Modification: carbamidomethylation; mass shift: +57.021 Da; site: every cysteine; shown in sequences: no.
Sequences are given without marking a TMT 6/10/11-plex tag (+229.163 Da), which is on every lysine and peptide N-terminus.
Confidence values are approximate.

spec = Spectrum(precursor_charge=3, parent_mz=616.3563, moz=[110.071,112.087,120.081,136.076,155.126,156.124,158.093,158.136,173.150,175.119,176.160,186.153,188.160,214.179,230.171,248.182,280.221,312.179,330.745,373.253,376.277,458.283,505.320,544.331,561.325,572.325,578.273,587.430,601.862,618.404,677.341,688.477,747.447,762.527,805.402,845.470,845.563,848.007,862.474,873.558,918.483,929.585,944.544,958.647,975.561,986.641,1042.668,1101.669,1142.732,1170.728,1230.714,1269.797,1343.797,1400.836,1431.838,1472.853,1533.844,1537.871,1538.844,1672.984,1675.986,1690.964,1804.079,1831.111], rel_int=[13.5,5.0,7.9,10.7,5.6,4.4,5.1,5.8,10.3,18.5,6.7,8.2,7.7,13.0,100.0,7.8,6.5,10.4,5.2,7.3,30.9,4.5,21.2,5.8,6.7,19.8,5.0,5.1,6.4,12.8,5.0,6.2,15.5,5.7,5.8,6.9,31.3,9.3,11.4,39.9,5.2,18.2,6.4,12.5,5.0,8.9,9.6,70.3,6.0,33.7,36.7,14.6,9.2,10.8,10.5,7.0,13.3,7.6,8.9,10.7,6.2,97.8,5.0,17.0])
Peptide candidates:
- GEGVKLQVMANSR, probability 99%
Mods: only the fixed ones
Elemental formula: C73[13C]8H141N21[15N]2O23S
Monoisotopic mass: 1846.0500 Da
Error: -1.6 ppm
Bonds covered: 8 of 12
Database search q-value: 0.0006
Protein's organism: Homo sapiens
Neutral mass: 1846.047 Da
Ions assigned: 112.087: Imm-R-NH3, 158.093: y(1)-NH3, 175.119: y(1), 230.171: whole tag, 544.331: a(4), 572.325: b(4), 578.273: y(5), 677.341: y(6), 805.402: y(7), 918.483: y(8), 929.585: b(5), 1042.668: b(6), 1142.732: a(7), 1170.728: b(7), 1269.797: b(8), 1400.836: b(9), 1431.838: y(11)

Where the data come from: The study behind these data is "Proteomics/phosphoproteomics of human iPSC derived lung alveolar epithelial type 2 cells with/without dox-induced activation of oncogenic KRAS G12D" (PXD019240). The sample material stems from Homo sapiens. Experimental condition: strain: iPSC line with NKX2-1 GFP and SFTPC tdTomato reporters; material: iPSC-derived alveolar epithelial type 2 cells; genotype: doxycycline-inducible KRAS G12D in AAVS1; extract: whole proteome; tmt mix: doxycycline vs vehicle. Peptides were produced with trypsin as the protease. Note that the instrument was Q Exactive HF-X. Multiply charged fragments may be listed at their singly charged m/z, since the data were charge-deconvoluted.